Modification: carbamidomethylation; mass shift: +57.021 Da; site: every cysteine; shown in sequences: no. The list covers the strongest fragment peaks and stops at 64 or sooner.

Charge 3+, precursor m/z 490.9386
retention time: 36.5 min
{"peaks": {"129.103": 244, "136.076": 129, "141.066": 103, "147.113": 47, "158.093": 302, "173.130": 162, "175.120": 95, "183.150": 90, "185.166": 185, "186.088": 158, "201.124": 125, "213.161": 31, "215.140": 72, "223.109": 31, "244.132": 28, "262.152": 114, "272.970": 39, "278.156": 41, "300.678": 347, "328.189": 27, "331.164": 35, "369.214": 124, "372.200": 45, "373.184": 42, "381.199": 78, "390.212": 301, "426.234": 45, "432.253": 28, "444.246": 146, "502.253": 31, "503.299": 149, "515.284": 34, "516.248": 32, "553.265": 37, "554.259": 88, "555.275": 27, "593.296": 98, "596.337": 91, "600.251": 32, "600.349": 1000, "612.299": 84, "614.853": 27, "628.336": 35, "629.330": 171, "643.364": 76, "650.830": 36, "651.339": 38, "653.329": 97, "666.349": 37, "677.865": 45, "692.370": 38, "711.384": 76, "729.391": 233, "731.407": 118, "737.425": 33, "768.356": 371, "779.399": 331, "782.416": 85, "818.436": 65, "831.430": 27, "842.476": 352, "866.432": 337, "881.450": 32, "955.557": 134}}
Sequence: NASDKIIEPIQSR - 99%
PTMs: none | Mass error: +6.9 ppm | Bond coverage: 9 of 12 | Source protein: Replication factor C subunit 2 (RFC2, P35250) | Species: Homo sapiens | Measured neutral mass: 1469.794 Da | Order taken from the database: N1-A2, S3-K5
Annotation: 175.120 is y1 +R | 262.152 is y2 +S | 390.212 is y3 +Q | 503.299 is y4 +I | 600.349 is y5 +P | 300.678 is y5(2+) | 729.391 is y6 +E | 842.476 is y7 +I | 955.557 is y8 +I | 643.364 is y11(2+) +SDK | 186.088 is b2 +NA | 516.248 is b5 +SDK | 629.330 is b6 +I | 372.200 is y3-18 | 373.184 is y3-17 | 711.384 is y6-18 | 612.299 is b6-17 | 158.093 is a2 | 244.132 is internal DK | 331.164 is internal SDK | 426.234 is internal PIQS | 444.246 is internal SDKI

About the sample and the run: The sample under study is from Homo sapiens. Fragmentation technique: HCD.